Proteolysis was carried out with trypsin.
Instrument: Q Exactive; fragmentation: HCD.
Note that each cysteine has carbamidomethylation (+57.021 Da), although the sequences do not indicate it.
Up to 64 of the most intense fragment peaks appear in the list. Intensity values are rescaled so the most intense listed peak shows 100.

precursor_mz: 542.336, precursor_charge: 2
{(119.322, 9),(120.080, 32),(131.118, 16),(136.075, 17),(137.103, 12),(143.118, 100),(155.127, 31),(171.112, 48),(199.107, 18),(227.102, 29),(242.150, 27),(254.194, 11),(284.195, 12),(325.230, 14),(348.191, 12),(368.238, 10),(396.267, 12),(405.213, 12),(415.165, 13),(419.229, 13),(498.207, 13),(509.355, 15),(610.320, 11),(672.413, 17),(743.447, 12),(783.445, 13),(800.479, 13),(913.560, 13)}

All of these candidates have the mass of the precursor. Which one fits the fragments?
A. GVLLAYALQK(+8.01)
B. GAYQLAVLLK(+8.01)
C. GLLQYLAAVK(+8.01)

It's C: GLLQYLAAVK(+8.01). Compare the matched b and y ions: 2 for A, 1 for B and 10 for C.

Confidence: near certain, 99%
Matched peaks: 155.127 -> y1 +K(+8.01), 254.194 -> y2 +V, 325.230 -> y3 +A, 396.267 -> y4 +A, 509.355 -> y5 +L, 672.413 -> y6 +Y, 800.479 -> y7 +Q, 913.560 -> y8 +L, 171.112 -> b2 +GL, 284.195 -> b3 +L, 783.445 -> y7-17, 143.118 -> a2, 242.150 -> LQ internal, 348.191 -> YLA internal, 405.213 -> LQY internal, 419.229 -> YLAA internal, 136.075 -> immonium Y